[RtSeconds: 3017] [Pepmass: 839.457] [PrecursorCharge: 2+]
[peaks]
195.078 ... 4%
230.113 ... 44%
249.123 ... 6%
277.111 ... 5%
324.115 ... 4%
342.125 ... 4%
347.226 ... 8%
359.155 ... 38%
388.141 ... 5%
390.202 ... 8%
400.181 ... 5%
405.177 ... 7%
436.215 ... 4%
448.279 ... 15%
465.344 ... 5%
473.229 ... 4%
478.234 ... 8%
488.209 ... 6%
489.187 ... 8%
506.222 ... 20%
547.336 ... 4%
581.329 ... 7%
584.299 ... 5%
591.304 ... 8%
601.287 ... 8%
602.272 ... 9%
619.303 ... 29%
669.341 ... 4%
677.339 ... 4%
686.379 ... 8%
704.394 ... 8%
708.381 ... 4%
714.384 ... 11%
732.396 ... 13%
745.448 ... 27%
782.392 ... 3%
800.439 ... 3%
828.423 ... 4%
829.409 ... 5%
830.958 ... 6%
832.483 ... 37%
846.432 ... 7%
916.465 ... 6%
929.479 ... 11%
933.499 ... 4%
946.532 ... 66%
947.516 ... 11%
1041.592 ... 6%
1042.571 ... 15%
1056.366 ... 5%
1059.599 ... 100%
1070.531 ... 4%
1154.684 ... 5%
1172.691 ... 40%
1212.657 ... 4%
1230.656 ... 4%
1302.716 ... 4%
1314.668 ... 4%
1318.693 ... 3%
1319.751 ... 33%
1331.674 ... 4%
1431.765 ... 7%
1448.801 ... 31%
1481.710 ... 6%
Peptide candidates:
* TQEFILNSPTVTSIK 99%
Molecular formula: C75H124N18O25; Explained intensity: 82%; Bonds covered: 10 of 14; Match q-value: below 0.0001; Observed mass: 1676.899 Da
What each peak is:
230.113 → b2
342.125 → b3-NH3
347.226 → y3
359.155 → b3
390.202 → internal-EFI
400.181 → internal-NSPT
405.177 → internal-QEF
448.279 → y4
488.209 → b4-H2O
506.222 → b4
547.336 → y5
601.287 → b5-H2O
602.272 → b5-NH3
619.303 → b5
704.394 → a6
714.384 → b6-H2O
732.396 → b6
745.448 → y7
828.423 → b7-H2O
829.409 → b7-NH3
830.958 → p-NH3++
832.483 → y8
846.432 → b7
929.479 → y9-NH3
946.532 → y9
1041.592 → y10-H2O
1042.571 → y10-NH3
1059.599 → y10
1154.684 → y11-H2O
1172.691 → y11
1230.656 → b11
1302.716 → y12-NH3
1314.668 → b12-NH3
1319.751 → y12
1331.674 → b12
1431.765 → y13-NH3
1448.801 → y13

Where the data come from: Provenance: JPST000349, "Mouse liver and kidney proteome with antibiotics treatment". Organism of origin: Mus musculus. Protein digestion was performed with trypsin. For these measurements the instrument was TripleTOF 5600.